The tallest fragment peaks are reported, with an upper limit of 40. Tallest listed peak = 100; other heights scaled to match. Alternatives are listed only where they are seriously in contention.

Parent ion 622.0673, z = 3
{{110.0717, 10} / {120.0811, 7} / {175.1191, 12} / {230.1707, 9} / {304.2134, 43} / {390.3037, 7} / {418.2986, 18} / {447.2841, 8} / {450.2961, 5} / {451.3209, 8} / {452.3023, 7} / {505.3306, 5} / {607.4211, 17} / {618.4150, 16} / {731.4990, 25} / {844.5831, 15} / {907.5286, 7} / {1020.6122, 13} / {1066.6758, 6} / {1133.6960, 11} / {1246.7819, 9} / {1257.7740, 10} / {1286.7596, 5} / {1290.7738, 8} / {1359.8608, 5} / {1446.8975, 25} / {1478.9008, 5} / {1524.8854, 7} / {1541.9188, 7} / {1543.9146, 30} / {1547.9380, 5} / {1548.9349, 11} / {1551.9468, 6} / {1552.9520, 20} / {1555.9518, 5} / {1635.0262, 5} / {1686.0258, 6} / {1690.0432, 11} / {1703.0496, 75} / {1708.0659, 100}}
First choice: [+304.2071]-ISLLILNADK[+304.2071]R (very high)
Modifications: a TMTpro tag on the N-terminus and a TMTpro tag on K10; Formula: C72[13C]14H152N18[15N]4O22; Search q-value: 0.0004; Protein match: Endothelin-converting enzyme 1 (ECE1, A0A9F2WJ30); Protein's organism: Python bivittatus; Neutral mass: 1863.180 Da; Stretches of unproven order: N7-D9
Marked peaks:
{{110.0717, 10} (?) / {120.0811, 7} (?) / {175.1191, 12} (y1) / {230.1707, 9} (?) / {304.2134, 43} (y2^2) / {390.3037, 7} (a1) / {418.2986, 18} (b1) / {447.2841, 8} (?) / {450.2961, 5} (?) / {451.3209, 8} (?) / {452.3023, 7} (?) / {505.3306, 5} (b2) / {607.4211, 17} (y2) / {618.4150, 16} (b3) / {731.4990, 25} (b4) / {844.5831, 15} (b5) / {907.5286, 7} (y5) / {1020.6122, 13} (y6) / {1066.6758, 6} (?) / {1133.6960, 11} (y7) / {1246.7819, 9} (y8) / {1257.7740, 10} (b9) / {1286.7596, 5} (?) / {1290.7738, 8} (?) / {1359.8608, 5} (y9) / {1446.8975, 25} (y10) / {1478.9008, 5} (?) / {1524.8854, 7} (?) / {1541.9188, 7} (?) / {1543.9146, 30} (?) / {1547.9380, 5} (?) / {1548.9349, 11} (?) / {1551.9468, 6} (?) / {1552.9520, 20} (?) / {1555.9518, 5} (?) / {1635.0262, 5} (?) / {1686.0258, 6} (?) / {1690.0432, 11} (?) / {1703.0496, 75} (?) / {1708.0659, 100} (?)}

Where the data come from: Origin (species): Python bivittatus. Sample details: material: heart ventricle tissue; mixed: pooled feeding timepoints (TMT multiplex). The peptides come from proteins digested with trypsin. Measurements were performed with Q Exactive HF-X as the instrument. The peak lists were processed by MaxQuant, which moves fragments of known charge to their 1+ m/z.